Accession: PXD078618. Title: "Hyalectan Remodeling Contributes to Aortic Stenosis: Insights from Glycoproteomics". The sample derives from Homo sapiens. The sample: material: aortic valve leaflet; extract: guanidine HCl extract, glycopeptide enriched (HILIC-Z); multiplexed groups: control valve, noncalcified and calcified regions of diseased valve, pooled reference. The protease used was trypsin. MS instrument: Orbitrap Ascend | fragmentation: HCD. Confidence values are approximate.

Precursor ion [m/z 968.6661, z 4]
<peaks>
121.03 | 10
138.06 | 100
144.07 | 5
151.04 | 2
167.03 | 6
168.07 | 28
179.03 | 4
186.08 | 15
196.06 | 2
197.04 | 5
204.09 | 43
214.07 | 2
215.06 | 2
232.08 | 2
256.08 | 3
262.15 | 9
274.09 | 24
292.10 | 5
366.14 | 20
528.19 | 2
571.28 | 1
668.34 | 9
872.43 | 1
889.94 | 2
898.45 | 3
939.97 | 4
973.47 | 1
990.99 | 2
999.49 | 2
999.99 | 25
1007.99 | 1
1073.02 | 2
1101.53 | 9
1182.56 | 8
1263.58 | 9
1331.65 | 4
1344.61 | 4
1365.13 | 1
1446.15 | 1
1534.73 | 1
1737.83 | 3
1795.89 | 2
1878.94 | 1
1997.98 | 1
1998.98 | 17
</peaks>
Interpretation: (+304.21)-FENQTGFPPPDSR plus an N-glycan near 2076 Da; its composition is open (90%)
Neutral mass: 3870.635 Da
Identified fragments:
138.06,HexNAc fragment oxonium
144.07,HexNAc fragment oxonium
168.07,HexNAc-2H2O oxonium
186.08,HexNAc-H2O oxonium
204.09,HexNAc oxonium
262.15,y2
274.09,NeuAc-H2O oxonium
292.10,NeuAc oxonium
366.14,HexHexNAc oxonium
528.19,Hex2HexNAc oxonium
571.28,y5
668.34,y6
872.43,y8
898.45,Y0^2+
973.47,y9
999.99,Y1^2+
1101.53,y10
1182.56,Y3^2+
1263.58,Y4^2+
1344.61,y12
1795.89,Y0
1998.98,Y1